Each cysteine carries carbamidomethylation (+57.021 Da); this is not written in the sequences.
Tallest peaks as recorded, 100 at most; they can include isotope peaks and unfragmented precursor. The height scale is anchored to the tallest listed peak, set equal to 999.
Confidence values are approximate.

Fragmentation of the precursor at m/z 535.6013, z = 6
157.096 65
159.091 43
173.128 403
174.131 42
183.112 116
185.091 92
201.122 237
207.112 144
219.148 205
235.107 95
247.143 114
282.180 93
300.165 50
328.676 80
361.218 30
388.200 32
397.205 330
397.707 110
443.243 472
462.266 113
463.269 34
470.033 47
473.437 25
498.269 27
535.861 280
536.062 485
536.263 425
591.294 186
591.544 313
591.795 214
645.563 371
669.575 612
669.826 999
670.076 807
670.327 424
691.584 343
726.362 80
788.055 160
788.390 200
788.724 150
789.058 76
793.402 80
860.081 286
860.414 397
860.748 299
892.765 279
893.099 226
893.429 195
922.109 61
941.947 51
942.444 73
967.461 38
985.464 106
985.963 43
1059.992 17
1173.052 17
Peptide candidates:
* VTVFSPSEWELSFPRRPGMPDHGHTVSR (90%)
Calculated mass: 3207.5672 Da; Matched intensity: 30%; Source protein: Geranylgeranyl reductase (MSMEI_0998, I7G7T9); Residues: 74-101; Neutral mass: 3207.564 Da; Residues whose order the peaks leave open: V1-T2, V3-P6, S7-E8, W9-D21, V26-R28
Identified fragments: imm. W at 159.091 | a2 at 173.128 | a2 isotope at 174.131 | b2-H2O at 183.112 | b2 at 201.122 | b3-H2O at 282.180 | y5^2+ at 300.165 | y6^2+ at 328.676 | y3 at 361.218 | y7-H2O^2+ at 388.200 | y7^2+ at 397.205 | y7^2+ isotope at 397.707 | y4 at 462.266 | y4 isotope at 463.269 | y20^3+ at 788.055 | y20^3+ isotope at 788.390 | y20^3+ 2nd isotope at 788.724 | y20^3+ 3rd isotope at 789.058 | y7 at 793.402 | y22^3+ at 860.081 | y22^3+ isotope at 860.414 | y22^3+ 2nd isotope at 860.748

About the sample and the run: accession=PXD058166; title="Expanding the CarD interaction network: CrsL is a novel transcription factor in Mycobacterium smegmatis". Material from Mycolicibacterium smegmatis was analysed. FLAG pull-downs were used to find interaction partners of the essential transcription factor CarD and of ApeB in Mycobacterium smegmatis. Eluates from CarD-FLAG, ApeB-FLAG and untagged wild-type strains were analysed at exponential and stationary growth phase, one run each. Recorded for this sample: material: cells; genotype: ApeB-FLAG; treatment: anhydrotetracycline induction; dose: 10 ng/mL anhydrotetracycline; time: stationary phase (24 h); medium: Middlebrook 7H9 with 0.2% glycerol and 0.05% Tween 80; extract: anti-FLAG immunoprecipitation eluate. Proteins were digested with trypsin. Instrument: Orbitrap Fusion Lumos; fragmentation: HCD.